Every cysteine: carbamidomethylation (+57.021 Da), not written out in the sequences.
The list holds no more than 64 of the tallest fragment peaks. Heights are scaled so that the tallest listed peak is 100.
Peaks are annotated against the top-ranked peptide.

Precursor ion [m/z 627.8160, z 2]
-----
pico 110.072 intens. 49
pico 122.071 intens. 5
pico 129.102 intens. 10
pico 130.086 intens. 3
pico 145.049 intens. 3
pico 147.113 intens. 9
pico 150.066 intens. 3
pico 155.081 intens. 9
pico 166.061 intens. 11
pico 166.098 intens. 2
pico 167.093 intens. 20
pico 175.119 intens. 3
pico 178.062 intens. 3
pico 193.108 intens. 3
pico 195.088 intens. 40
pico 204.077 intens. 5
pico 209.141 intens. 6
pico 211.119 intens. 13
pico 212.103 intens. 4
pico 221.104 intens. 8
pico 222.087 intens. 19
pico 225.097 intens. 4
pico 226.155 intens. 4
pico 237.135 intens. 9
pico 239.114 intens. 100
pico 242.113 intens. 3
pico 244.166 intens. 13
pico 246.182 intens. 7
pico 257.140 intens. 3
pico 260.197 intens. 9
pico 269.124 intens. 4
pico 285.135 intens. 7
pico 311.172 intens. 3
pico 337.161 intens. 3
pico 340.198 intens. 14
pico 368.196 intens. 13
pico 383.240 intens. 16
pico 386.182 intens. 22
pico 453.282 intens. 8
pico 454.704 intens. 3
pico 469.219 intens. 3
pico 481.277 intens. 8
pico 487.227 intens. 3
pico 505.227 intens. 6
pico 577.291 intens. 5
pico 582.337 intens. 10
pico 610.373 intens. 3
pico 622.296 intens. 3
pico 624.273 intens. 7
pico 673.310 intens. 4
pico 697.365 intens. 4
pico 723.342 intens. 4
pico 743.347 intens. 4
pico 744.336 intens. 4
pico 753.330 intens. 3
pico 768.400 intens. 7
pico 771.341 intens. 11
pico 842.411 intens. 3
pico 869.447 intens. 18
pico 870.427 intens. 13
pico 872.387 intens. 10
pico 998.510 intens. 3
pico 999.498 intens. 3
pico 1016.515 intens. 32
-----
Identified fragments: 239.114 b2, 110.072 imm H, 1016.515 y9, 386.182 b3, 869.447 y8, 383.240 y3, 211.119 a2, 129.102 y1-H2O, 582.337 y5, 872.387 b8, 237.135 int. HV, 147.113 y1, 221.104 b2-H2O, 768.400 y7, 246.182 y2, 285.135 int. HF, 505.227 b9^2, 209.141 int. HV-CO, 577.291 y10^2, 697.365 y6, 744.336 b7, 257.140 int. HF-CO, 998.510 y9-H2O, 337.161 int. AQH, 130.086 y1-NH3, 469.219 b4-H2O, 487.227 b4, 999.498 y9-NH3
Possible peptides:
#1 THFTADAQHVK | 99%
Mods: none | Formula: C55H83N17O17 | Calculated monoisotopic mass: 1253.6153 Da | Share of listed intensity explained: 58% | Backbone bonds with an ion: 10 of 10 | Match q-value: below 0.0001 | Observed mass: 1253.617 Da

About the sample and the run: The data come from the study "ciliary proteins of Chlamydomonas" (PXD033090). The sample was taken from Chlamydomonas reinhardtii. The study asks how different transition zone proteins control the protein composition of cilia in Chlamydomonas reinhardtii. Cilia were isolated from wild type and three transition zone mutants (tctn1, cep290, nphp4) and profiled by label-free proteomics. Sample conditions: strain: 21gr (CC-1690, mt+); genotype: wild type; material: cilia. Proteins were digested with trypsin. MS/MS on Q Exactive HF, fragmentation by HCD.